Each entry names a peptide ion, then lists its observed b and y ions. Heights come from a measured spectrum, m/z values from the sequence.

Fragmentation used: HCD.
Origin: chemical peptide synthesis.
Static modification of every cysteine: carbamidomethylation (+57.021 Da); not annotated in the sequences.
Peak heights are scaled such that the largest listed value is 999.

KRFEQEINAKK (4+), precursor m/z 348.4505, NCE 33
"147.113","892" [y1]
"173.626","71" [y3(2+)]
"216.640","71" [b3(2+)]
"230.648","36" [y4(2+)]
"275.208","749" [y2]
"281.161","357" [b4(2+)]
"285.203","71" [b2]
"345.190","143" [b5(2+)]
"346.245","999" [y3]
"409.711","214" [b6(2+)]
"460.288","642" [y4]
"561.314","464" [b4]
"573.372","107" [y5]
"689.373","214" [b5]
"818.416","250" [b6]

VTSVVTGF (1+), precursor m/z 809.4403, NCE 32
"166.086","137" [y1]
"201.123","657" [b2]
"223.108","137" [y2]
"288.155","561" [b3]
"324.155","301" [y3]
"387.224","999" [b4]
"423.224","123" [y4]
"486.292","137" [b5]
"587.340","68" [b6]

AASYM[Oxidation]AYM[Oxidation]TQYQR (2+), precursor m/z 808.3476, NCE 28
"143.081","90" [b2]
"175.119","220" [y1]
"230.114","210" [b3]
"303.178","250" [y2]
"393.177","80" [b4]
"466.241","400" [y3]
"503.227","20" [y7(2+)]
"540.212","190" [b5]
"594.299","220" [y4]
"611.249","120" [b6]
"612.263","310" [y9(2+)]
"693.794","260" [y10(2+)]
"695.347","529" [y5]
"737.310","140" [y11(2+)]
"772.829","30" [y12(2+)]
"774.313","70" [b7]
"842.383","549" [y6]
"921.348","60" [b8]
"1005.446","769" [y7]
"1022.396","20" [b9]
"1076.483","999" [y8]
"1150.454","30" [b10]
"1223.518","410" [y9]
"1313.518","20" [b11]
"1386.582","50" [y10]
"1473.614","30" [y11]

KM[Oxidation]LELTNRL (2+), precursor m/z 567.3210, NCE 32
"132.102","10" [y1]
"276.138","100" [b2]
"288.203","10" [y2]
"389.222","30" [b3]
"402.246","60" [y3]
"501.774","40" [b8(2+)]
"503.294","210" [y4]
"616.378","330" [y5]
"631.348","30" [b5]
"745.420","509" [y6]
"846.439","10" [b7]
"858.504","999" [y7]
"1005.540","340" [y8]

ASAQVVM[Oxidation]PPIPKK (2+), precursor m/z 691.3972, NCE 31
"147.113","110" [y1]
"159.076","180" [b2]
"230.114","80" [b3]
"275.208","80" [y2]
"358.172","360" [b4]
"372.261","709" [y3]
"457.241","170" [b5]
"556.309","100" [b6]
"576.844","60" [y10(2+)]
"612.363","70" [y11(2+)]
"655.879","60" [y12(2+)]
"679.450","999" [y6]
"703.344","120" [b7]
"826.486","420" [y7]
"925.554","919" [y8]
"1010.534","40" [b10]
"1024.622","509" [y9]
"1152.681","90" [y10]
"1223.718","40" [y11]

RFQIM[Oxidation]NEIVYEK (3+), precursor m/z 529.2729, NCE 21
"147.113","158" [y1]
"276.155","105" [y2]
"346.681","526" [b5(2+)]
"403.703","158" [b6(2+)]
"432.235","526" [b3]
"439.219","421" [y3]
"468.224","841" [b7(2+)]
"521.250","105" [y8(2+)]
"524.766","158" [b8(2+)]
"538.287","946" [y4]
"545.319","789" [b4]
"574.300","158" [b9(2+)]
"651.371","999" [y5]
"692.355","368" [b5]
"780.414","158" [y6]
"806.398","158" [b6]
"894.457","526" [y7]
"935.440","263" [b7]
"1041.492","105" [y8]

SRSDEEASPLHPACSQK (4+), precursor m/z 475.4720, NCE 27
"147.113","40" [y1]
"223.603","20" [b4(2+)]
"244.140","60" [b2]
"288.125","50" [b5(2+)]
"331.172","20" [b3]
"345.666","110" [y6(2+)]
"346.511","290" [y9(3+)]
"352.646","90" [b6(2+)]
"362.203","20" [y3]
"375.522","90" [y10(3+)]
"388.164","60" [b7(2+)]
"414.195","240" [y7(2+)]
"431.680","60" [b8(2+)]
"446.199","350" [b4]
"470.737","70" [y8(2+)]
"519.263","999" [y9(2+)]
"522.234","40" [y4]
"562.779","779" [y10(2+)]
"575.242","599" [b5]
"593.271","40" [y5]
"598.298","579" [y11(2+)]
"653.805","110" [b12(2+)]
"662.819","110" [y12(2+)]
"690.324","579" [y6]
"704.285","490" [b6]
"775.322","180" [b7]
"827.383","120" [y7]
"828.370","50" [y15(2+)]
"862.354","20" [b8]
"940.467","20" [y8]
"1037.520","20" [y9]

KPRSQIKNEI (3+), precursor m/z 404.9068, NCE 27
"132.102","70" [y1]
"355.719","30" [b6(2+)]
"375.187","20" [y3]
"419.767","30" [b7(2+)]
"476.788","30" [b8(2+)]
"494.283","10" [y8(2+)]
"503.282","70" [y4]
"541.309","90" [b9(2+)]
"542.809","999" [y9(2+)]
"710.431","160" [b6]
"838.526","10" [b7]

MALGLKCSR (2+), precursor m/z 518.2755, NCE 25
"175.119","20" [y1]
"203.085","340" [b2]
"262.151","20" [y2]
"316.169","100" [b3]
"332.184","10" [y5(2+)]
"360.695","200" [y6(2+)]
"373.190","110" [b4]
"417.237","999" [y7(2+)]
"422.182","160" [y3]
"452.755","430" [y8(2+)]
"486.274","60" [b5]
"550.277","320" [y4]
"614.369","10" [b6]
"663.361","120" [y5]
"720.382","500" [y6]
"774.400","10" [b7]
"833.466","220" [y7]
"904.503","90" [y8]

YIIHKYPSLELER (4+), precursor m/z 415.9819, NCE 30
"175.119","500" [y1]
"209.126","70" [y3(2+)]
"277.155","170" [b2]
"304.162","509" [y2]
"390.239","20" [b3]
"409.732","40" [b6(2+)]
"417.246","999" [y3]
"422.232","20" [y7(2+)]
"424.563","20" [y10(3+)]
"458.258","30" [b7(2+)]
"462.258","10" [y11(3+)]
"501.774","120" [b8(2+)]
"527.298","80" [b4]
"546.288","519" [y4]
"558.316","50" [b9(2+)]
"567.811","20" [y9(2+)]
"636.341","30" [y10(2+)]
"659.372","50" [y5]
"746.404","20" [y6]
"818.456","70" [b6]
"843.457","20" [y7]

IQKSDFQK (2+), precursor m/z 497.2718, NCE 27
"147.113","230" [y1]
"242.150","410" [b2]
"275.171","20" [y2]
"376.701","90" [y6(2+)]
"422.240","120" [y3]
"440.730","220" [y7(2+)]
"457.277","20" [b4]
"537.267","70" [y4]
"572.304","60" [b5]
"624.299","390" [y5]
"719.372","30" [b6]
"752.394","999" [y6]
"847.431","70" [b7]
"880.452","120" [y7]

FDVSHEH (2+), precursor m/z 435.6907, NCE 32
"156.077","500" [y1]
"255.109","80" [y4(2+)]
"263.103","769" [b2]
"285.119","519" [y2]
"304.643","110" [y5(2+)]
"362.156","110" [y6(2+)]
"422.178","460" [y3]
"509.210","999" [y4]
"586.262","70" [b5]
"608.279","589" [y5]
"723.306","799" [y6]

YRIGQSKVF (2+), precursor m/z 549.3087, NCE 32
"166.086","110" [y1]
"265.155","150" [y2]
"320.172","100" [b2]
"353.188","10" [b6(2+)]
"393.250","20" [y3]
"417.235","130" [b7(2+)]
"433.256","30" [b3]
"466.769","999" [b8(2+)]
"490.277","40" [b4]
"618.336","310" [b5]
"705.368","450" [b6]
"778.446","10" [y7]
"833.463","569" [b7]
"932.531","20" [b8]

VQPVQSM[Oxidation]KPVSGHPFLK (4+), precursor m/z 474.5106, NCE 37
"147.113","280" [y1]
"228.134","689" [b2]
"252.663","70" [y4(2+)]
"260.197","360" [y2]
"321.192","20" [y5(2+)]
"325.187","260" [b3]
"393.219","40" [y7(2+)]
"407.265","130" [y3]
"442.753","20" [y8(2+)]
"491.279","150" [y9(2+)]
"504.318","999" [y4]
"524.285","10" [y14(3+)]
"555.327","60" [y10(2+)]
"556.636","20" [y15(3+)]
"599.318","30" [b11(2+)]
"628.845","10" [y11(2+)]
"641.377","70" [y5]
"672.361","70" [y12(2+)]
"698.398","90" [y6]
"736.390","60" [y13(2+)]
"785.430","410" [y7]
"785.924","20" [y14(2+)]
"884.499","130" [y8]
"981.552","679" [y9]
"1109.647","40" [y10]